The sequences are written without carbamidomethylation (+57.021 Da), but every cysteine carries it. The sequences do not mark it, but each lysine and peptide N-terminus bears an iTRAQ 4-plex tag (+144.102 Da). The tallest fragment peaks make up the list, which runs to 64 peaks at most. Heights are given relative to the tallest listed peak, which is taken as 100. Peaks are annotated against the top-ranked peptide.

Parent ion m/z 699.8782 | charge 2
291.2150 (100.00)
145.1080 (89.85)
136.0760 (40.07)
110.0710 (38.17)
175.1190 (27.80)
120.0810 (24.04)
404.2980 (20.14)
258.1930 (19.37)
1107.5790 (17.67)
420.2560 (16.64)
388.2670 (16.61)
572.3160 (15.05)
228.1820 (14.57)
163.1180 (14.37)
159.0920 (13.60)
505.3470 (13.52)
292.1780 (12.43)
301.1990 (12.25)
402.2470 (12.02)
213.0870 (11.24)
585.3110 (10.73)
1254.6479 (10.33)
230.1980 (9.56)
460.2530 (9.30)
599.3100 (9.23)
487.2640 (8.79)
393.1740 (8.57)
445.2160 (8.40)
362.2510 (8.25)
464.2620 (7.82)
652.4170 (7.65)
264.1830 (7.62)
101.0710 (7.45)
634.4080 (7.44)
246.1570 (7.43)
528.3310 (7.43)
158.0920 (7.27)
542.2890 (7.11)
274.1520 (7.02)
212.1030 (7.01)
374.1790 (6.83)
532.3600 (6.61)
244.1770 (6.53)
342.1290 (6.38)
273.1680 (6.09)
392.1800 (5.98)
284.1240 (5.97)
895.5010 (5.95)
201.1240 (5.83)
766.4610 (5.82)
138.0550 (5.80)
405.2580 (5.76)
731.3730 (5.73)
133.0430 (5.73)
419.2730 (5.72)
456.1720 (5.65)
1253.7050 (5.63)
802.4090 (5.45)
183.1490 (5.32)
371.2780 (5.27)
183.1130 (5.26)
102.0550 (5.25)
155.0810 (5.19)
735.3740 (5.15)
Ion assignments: 291.2150 (y1), 404.2980 (y2), 505.3470 (y3), 652.4170 (y4), 766.4610 (y5), 895.5010 (y6), 1107.5790 (y8), 292.1780 (b1), 634.4080 (y4-H2O), 264.1830 (a1), 342.1290 (internal-PDE), 456.1720 (internal-PDEN), 102.0550 (immonium E), 120.0810 (immonium F), 145.1080 (tag ion)
Call: FPDENFTLK (0.99)
Precursor mass error: -1.1 ppm | Intensity explained: 40% | Backbone bonds with an ion: 7 of 8 | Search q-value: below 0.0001 | Taxon: Mus musculus | Neutral mass: 1397.742 Da | Residues whose order the peaks leave open: P2-D3

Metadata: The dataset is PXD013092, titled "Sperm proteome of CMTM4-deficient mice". Sample origin: Mus musculus. Sample conditions: material: sperm; itraq mix: Cmtm4 knockout and wild type. The protein sample was treated with trypsin for digestion. Instrument used: Q Exactive.